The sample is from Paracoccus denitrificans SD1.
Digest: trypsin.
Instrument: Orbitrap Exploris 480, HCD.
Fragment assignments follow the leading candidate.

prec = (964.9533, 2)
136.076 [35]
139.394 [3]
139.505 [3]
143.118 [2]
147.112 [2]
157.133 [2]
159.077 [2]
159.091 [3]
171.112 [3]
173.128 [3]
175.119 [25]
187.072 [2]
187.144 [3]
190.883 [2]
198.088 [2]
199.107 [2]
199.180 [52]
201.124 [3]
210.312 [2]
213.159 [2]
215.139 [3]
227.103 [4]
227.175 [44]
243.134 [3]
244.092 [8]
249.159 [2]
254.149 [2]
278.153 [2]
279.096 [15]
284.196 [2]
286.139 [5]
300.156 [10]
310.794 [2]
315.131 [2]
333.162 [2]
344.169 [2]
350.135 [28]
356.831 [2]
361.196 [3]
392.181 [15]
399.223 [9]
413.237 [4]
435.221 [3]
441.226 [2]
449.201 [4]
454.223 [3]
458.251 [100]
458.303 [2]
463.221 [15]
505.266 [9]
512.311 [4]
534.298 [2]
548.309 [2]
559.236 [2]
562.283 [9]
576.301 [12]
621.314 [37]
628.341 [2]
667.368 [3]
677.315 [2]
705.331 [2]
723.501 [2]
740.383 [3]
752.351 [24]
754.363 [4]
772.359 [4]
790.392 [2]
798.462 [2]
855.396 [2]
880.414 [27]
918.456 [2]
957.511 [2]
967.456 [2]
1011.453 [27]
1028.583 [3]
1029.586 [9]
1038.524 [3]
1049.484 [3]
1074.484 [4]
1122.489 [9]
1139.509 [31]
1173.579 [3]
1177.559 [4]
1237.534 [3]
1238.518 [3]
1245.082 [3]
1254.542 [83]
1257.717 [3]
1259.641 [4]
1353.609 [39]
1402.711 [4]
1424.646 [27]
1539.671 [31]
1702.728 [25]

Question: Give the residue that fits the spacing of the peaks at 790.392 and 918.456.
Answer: Spacing 128.064 -> glutamine (Q), residue mass 128.059.

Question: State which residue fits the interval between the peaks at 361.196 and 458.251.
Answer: A gap of 97.055 fits proline (P), residue mass 97.053.

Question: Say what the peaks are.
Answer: y1 (175.119), y2 (361.196), y3 (458.251), y4 (621.314), y5 (752.351), y6 (880.414), y7 (1011.453), y8 (1139.509), y9 (1254.542), y10 (1353.609), y11 (1424.646), y12 (1539.671), y13 (1702.728), b2 (227.175), b4 (505.266), b5 (576.301), b7 (790.392), b8 (918.456), b10 (1177.559), y2-NH3 (344.169), y3-NH3 (441.226), y8-NH3 (1122.489), a2 (199.180), a5 (548.309), int. AV-CO (143.118), int. DA-CO (159.077), int. AV (171.112), int. DA (187.072), int. DQ (244.092), int. YD (279.096), int. DAV (286.139), int. YDA (350.135), int. LYD (392.181), int. YDAV (449.201), int. LYDA (463.221), immonium Y (136.076), immonium W (159.091)

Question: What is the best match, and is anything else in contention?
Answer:
#1 LLYDAVDQMQMYPWR: 99%

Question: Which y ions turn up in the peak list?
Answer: y1, y2, y3, y4, y5, y6, y7, y8, y9, y10, y11, y12 and y13.

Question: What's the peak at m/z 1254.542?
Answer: m/z 1254.542 is identified as y9, representing the last 9 residues (DQMQMYPWR), charge 1+.

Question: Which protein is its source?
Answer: Binding-protein-dependent transport systems inner membrane component (Pden_0606, A1AZM4), residues 276 to 290.